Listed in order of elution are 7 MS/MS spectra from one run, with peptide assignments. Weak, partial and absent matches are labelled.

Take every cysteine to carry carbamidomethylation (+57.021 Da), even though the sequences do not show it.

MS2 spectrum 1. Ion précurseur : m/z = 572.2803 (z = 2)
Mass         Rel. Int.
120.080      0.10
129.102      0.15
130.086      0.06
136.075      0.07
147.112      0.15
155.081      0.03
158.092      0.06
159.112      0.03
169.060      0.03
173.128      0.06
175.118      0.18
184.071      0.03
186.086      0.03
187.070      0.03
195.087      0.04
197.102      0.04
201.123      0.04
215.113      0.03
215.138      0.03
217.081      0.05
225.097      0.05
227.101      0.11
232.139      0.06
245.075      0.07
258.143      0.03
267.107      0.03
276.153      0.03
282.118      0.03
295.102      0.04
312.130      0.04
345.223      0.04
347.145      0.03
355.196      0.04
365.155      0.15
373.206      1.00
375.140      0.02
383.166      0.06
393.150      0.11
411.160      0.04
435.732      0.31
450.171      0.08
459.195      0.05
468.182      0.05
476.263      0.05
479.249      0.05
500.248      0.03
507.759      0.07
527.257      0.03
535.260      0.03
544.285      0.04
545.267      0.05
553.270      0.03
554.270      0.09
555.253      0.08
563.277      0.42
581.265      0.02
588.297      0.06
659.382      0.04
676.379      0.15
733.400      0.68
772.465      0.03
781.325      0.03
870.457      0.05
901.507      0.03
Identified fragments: y1-NH3+ (158.092) | b2-H2O+ (169.060) | int(LS-CO) (173.128) | y1+ (175.118) | b2+ (187.070) | int(HG) (195.087) | int(SH-CO) (197.102) | int(LS) (201.123) | y2-NH3+ (215.113) | int(SH) (225.097) | y2+ (232.139) | int(GLS) (258.143) | int(GSH) (282.118) | y3+ (345.223) | a4+ (383.166) | b4-H2O+ (393.150) | b4+ (411.160) | y8++ (435.732) | b5-H2O+ (450.171) | b5+ (468.182) | y4+ (476.263) | y9++ (479.249) | y10++ (507.759) | a6+ (553.270) | parent-H2O++ (563.277) | b6+ (581.265) | y6+ (676.379) | y7+ (733.400) | b8-H2O+ (781.325) | y8+ (870.457)
Ranking:
#1 EGSHGLSMLGR (99%)
Measured neutral mass: 1142.546 Da

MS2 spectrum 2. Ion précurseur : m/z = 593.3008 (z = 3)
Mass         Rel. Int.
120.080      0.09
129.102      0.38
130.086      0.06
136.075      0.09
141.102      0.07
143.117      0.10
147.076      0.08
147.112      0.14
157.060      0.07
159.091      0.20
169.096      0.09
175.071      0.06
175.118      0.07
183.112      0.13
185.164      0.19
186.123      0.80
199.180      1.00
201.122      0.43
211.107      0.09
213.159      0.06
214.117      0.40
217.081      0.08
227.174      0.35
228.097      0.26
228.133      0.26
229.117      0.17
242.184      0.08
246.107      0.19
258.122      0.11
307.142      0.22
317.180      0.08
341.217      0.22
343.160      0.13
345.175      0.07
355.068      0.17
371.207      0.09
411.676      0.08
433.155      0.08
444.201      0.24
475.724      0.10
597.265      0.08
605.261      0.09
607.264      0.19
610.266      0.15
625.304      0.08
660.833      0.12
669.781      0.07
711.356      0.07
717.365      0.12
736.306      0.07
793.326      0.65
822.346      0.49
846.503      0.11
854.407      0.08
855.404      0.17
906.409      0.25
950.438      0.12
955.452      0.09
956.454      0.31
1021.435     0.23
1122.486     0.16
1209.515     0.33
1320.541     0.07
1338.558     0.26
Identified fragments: a2+ (147.076) | b2-H2O+ (157.060) | imm W (159.091) | b2+ (175.071) | y1+ (175.118) | b3-H2O+ (228.097) | b3+ (246.107) | a4+ (317.180) | b4+ (345.175) | y8++ (411.676) | y9++ (475.724) | y6+ (610.266) | y11++ (625.304) | y13++ (717.365) | y8+ (822.346) | y9+ (950.438)
Ranking:
#1 SSAVLAWLKPDHD[Dehydrated]GGSR (60%)
#2 SSAVLAWLKPDHDGGS[Dehydrated]R (25%)
Measured neutral mass: 1776.881 Da

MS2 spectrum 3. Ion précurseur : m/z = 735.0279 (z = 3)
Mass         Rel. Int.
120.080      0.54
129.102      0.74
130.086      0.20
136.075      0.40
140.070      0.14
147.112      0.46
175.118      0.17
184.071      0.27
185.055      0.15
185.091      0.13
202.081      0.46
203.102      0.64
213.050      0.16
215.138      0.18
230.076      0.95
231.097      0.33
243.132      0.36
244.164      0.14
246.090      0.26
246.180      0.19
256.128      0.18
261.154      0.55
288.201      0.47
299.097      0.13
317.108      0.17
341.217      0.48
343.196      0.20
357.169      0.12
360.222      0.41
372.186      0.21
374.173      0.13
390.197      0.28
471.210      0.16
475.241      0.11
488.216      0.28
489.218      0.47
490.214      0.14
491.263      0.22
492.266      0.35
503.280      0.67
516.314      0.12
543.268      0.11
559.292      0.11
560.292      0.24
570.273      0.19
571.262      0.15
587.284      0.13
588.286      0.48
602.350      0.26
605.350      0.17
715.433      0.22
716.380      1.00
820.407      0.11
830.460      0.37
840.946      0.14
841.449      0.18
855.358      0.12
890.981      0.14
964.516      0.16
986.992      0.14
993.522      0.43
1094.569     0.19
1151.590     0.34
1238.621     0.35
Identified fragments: imm F (120.080) | y1-H2O+ (129.102) | y1-NH3+ (130.086) | y1+ (147.112) | a2+ (203.102) | b2+ (231.097) | y2+ (244.164) | y3+ (341.217) | y7+ (820.407) | y19++ (986.992)
Ranking:
#1 TEGGATVTVKD[Dehydrated]DQVFSMNPPK (10%)
#2 TEGGATVTVKDD[Dehydrated]QVFSMNPPK (10%)
#3 TEGGAT[Dehydrated]VTVKDDQVFSMNPPK (5%)
#4 TEGGATVT[Dehydrated]VKDDQVFSMNPPK (5%)
Measured neutral mass: 2202.062 Da

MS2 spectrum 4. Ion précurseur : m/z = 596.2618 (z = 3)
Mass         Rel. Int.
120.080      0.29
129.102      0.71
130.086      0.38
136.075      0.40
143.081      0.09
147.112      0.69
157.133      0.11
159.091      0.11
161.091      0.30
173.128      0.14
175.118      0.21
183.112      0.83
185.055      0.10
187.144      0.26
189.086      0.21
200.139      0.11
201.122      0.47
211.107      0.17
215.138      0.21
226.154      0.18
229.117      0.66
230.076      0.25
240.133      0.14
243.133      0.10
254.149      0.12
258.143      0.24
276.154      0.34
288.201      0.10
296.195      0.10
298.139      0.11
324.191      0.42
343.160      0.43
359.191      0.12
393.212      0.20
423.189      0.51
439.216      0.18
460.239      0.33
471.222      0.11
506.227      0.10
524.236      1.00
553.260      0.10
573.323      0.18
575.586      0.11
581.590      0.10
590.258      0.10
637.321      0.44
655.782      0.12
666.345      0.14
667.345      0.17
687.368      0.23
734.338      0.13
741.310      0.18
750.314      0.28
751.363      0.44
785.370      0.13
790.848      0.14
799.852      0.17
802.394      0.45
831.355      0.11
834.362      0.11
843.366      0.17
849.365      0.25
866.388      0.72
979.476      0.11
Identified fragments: y1-H2O+ (129.102) | y1-NH3+ (130.086) | y1+ (147.112) | imm W (159.091) | a2+ (161.091) | b2+ (189.086) | parent-H2O+++ (590.258) | y14-H2O++ (741.310) | y14++ (750.314) | y15-H2O++ (790.848) | y15++ (799.852) | y16-H2O++ (834.362) | y16++ (843.366)
Ranking:
#1 TSVSLAWSVPEDEGGSK plus a calcium ion in place of two protons (+37.947 Da), site not determined (35%)
#2 VTSVEDQKCPDDHEK (10%)
Measured neutral mass: 1785.764 Da

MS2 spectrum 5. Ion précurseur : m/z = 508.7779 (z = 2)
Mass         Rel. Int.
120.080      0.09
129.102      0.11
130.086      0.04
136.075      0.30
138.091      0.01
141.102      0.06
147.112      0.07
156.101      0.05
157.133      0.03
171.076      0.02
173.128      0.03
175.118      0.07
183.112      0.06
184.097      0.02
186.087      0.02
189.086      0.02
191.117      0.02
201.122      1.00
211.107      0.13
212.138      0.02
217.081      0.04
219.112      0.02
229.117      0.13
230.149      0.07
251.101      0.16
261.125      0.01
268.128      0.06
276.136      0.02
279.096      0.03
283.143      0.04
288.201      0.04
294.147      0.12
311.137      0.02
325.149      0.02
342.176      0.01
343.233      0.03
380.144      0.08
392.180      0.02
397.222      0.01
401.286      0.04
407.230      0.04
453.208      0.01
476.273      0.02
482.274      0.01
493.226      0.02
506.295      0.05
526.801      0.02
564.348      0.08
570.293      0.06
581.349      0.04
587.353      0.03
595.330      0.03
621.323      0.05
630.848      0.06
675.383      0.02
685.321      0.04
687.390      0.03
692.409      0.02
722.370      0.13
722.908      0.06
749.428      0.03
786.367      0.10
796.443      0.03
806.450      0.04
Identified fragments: imm Y (136.075) | y1+ (175.118) | a2+ (183.112) | b2+ (211.107) | b3+ (268.128) | y2+ (288.201) | b4+ (325.149) | y3+ (401.286) | b5+ (453.208) | y4+ (564.348) | y5-NH3+ (675.383) | y5+ (692.409) | y6+ (749.428) | y7+ (806.450)
Ranking:
#1 ID[Dehydrated]GGQYILR (85%)
Measured neutral mass: 1015.541 Da

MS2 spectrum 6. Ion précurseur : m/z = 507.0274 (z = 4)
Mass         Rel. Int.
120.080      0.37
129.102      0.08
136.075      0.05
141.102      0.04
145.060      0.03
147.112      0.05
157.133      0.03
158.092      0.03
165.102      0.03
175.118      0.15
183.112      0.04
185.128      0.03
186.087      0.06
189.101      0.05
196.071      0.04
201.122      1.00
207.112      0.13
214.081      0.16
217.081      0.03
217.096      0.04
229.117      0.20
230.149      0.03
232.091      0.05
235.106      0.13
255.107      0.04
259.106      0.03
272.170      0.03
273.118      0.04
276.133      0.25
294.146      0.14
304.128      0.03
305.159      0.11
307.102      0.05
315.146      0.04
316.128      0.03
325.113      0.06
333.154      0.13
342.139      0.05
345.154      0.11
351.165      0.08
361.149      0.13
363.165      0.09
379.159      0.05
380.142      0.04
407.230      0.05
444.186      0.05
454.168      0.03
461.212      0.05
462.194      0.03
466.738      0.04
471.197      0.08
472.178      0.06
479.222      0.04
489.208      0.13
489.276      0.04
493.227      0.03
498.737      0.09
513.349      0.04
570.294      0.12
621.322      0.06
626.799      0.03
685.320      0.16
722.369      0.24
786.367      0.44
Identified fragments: none made
Ranking: unknown
Measured neutral mass: 2024.080 Da

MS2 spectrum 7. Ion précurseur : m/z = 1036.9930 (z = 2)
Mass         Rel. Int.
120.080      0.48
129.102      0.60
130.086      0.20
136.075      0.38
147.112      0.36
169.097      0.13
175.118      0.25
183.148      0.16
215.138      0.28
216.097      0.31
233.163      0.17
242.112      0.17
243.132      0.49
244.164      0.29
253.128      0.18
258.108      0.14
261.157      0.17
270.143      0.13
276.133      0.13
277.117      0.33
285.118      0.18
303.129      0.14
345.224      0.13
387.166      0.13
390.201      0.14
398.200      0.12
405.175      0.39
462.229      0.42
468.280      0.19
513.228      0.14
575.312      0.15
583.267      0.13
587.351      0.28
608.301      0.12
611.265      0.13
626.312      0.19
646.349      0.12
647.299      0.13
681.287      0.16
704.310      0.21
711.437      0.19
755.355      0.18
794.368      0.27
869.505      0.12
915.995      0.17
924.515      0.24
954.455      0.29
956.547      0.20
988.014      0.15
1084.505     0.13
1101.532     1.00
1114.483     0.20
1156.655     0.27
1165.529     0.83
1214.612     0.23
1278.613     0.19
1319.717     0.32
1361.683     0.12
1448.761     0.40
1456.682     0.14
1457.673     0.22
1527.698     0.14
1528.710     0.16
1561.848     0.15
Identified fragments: imm F (120.080) | y1-H2O+ (129.102) | y1-NH3+ (130.086) | y1+ (147.112) | b2+ (216.097) | b3-H2O+ (285.118) | b3+ (303.129) | b4-H2O+ (398.200) | y5+ (611.265) | y14-H2O++ (755.355) | y8+ (954.455) | y9+ (1114.483) | y13+ (1456.682) | y13+ 13C (1457.673) | y14+ (1527.698) | y14+ 13C (1528.710)
Ranking:
#1 SQSLQAGATICPFVDDFSK with an M+2 precursor (90%)
Measured neutral mass: 2071.971 Da (M+2 peak)

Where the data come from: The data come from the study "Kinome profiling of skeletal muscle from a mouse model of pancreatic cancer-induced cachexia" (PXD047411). In terms of species, the sample is from Mus musculus. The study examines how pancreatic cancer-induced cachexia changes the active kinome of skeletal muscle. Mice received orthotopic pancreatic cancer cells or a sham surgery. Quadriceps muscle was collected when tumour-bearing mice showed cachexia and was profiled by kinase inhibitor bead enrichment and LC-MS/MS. Quadriceps lysate (1 mg protein) enriched on multiplexed kinase inhibitor beads, then reduced, alkylated and digested with trypsin; C18 cleanup; nanoLC C18 120-min gradient; Orbitrap data-dependent acquisition with HCD. Recorded for this sample: strain: C57BL/6J; material: quadriceps muscle; extract: multiplexed kinase inhibitor bead enrichment. Digestion was done with trypsin. Mass spectrometer: Q Exactive HF. Fragmentation method: HCD.